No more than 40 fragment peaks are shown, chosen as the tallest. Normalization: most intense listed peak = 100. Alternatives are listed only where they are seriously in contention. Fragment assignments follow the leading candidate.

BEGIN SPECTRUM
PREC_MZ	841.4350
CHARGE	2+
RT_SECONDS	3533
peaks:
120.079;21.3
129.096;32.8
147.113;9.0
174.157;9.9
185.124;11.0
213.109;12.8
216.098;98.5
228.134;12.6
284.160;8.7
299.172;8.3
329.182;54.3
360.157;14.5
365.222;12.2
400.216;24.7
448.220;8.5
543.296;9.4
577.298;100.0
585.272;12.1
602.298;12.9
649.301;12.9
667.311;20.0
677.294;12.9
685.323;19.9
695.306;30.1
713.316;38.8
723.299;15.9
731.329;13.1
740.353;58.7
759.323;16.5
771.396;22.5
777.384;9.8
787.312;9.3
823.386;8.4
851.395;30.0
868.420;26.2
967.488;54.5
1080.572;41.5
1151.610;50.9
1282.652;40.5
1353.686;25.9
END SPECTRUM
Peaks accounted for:
120.079	imm F
147.113	y1
216.098	b2
228.134	internal NL
299.172	internal NLA
329.182	b3
360.157	internal PDF
365.222	y3
400.216	b4
577.298	y5
585.272	b6-NH3
602.298	b6
851.395	y7-NH3
868.420	y7
967.488	y8
1080.572	y9
1151.610	y10
1282.652	y11
1353.686	y12
Possible peptides:
#1 TNLAMALVQYPDFAK - 0.99
Modified residues: none; Formula: C77H120N18O22S; Monoisotopic mass: 1680.8545 Da; Error: +0.5 ppm; Share of listed intensity explained: 63%; Cleavages seen: 10 of 14; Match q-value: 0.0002; Specificity: one end was not made by the enzyme; Order not fixed by the main ion series: T1-N2, Q9-Y10, P11-D12, F13-A14

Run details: Enzyme used for proteolysis: trypsin.